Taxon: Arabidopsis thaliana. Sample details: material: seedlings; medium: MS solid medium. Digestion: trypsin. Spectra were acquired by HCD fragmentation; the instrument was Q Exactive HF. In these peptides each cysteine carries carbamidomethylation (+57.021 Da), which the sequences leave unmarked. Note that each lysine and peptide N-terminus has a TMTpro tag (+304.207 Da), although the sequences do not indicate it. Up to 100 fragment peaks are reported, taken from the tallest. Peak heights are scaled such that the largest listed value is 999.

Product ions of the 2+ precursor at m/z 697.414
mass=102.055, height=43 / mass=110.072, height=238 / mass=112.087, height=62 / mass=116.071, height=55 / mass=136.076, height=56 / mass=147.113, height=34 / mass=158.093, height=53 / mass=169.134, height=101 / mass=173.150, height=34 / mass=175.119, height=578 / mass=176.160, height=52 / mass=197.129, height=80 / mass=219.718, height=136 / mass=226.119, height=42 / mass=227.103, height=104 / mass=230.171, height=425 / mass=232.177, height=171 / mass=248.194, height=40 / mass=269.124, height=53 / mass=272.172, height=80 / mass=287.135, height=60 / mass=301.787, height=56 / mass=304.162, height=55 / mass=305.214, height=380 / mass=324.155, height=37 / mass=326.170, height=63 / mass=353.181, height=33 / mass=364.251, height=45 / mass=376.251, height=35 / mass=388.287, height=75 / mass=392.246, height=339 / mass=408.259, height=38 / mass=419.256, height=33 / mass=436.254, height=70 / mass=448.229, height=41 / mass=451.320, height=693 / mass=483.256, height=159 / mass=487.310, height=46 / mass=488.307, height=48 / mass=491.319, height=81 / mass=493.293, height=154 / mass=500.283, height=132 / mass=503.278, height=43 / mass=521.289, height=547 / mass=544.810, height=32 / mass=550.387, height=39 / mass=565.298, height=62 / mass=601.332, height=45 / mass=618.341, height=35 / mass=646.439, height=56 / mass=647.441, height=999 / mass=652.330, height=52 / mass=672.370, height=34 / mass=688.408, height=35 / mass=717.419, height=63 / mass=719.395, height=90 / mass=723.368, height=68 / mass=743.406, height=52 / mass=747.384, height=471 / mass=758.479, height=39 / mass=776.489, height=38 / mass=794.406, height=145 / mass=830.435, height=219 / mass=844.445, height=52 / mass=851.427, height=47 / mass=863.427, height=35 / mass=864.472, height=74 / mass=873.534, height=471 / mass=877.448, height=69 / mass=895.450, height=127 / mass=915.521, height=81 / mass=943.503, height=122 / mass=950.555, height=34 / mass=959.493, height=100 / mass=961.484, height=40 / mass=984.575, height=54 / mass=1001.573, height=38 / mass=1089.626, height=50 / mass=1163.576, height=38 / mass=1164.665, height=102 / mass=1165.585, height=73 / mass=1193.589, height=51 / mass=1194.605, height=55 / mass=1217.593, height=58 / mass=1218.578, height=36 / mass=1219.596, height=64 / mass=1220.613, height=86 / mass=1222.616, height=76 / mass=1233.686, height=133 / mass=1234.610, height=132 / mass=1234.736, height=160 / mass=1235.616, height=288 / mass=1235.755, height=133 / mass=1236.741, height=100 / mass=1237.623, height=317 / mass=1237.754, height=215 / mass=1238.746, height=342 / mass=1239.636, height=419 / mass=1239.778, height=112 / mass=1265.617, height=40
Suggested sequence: SEPEPVK (very high)
Modifications: only the fixed ones; Backbone bonds with an ion: 6 of 6; Observed mass: 1392.813 Da; Order not shown by the fragments: none
Peak labels: 102.055 = imm(E) | 305.214 = whole tag | 324.155 = int. PEP | 326.170 = int. EPV | 364.251 = a1 | 392.246 = b1 | 451.320 = y1 | 493.293 = a2 | 503.278 = b2-H2O | 521.289 = b2 | 550.387 = y2 | 618.341 = b3 | 647.441 = y3 | 688.408 = p-H2O²⁺ | 747.384 = b4 | 758.479 = y4-H2O | 776.489 = y4 | 873.534 = y5 | 943.503 = b6 | 984.575 = y6-H2O
Looks chimeric with: MESAATPVER/2 at m/z 697.87, with 175.119 = y1 | 304.162 = y2 | 500.283 = y4 | 565.298 = b2 | 601.332 = y5 | 652.330 = b3 | 672.370 = y6 | 723.368 = b4 | 743.406 = y7 | 794.406 = b5 | 830.435 = y8 | 895.450 = b6 | 1220.613 = b9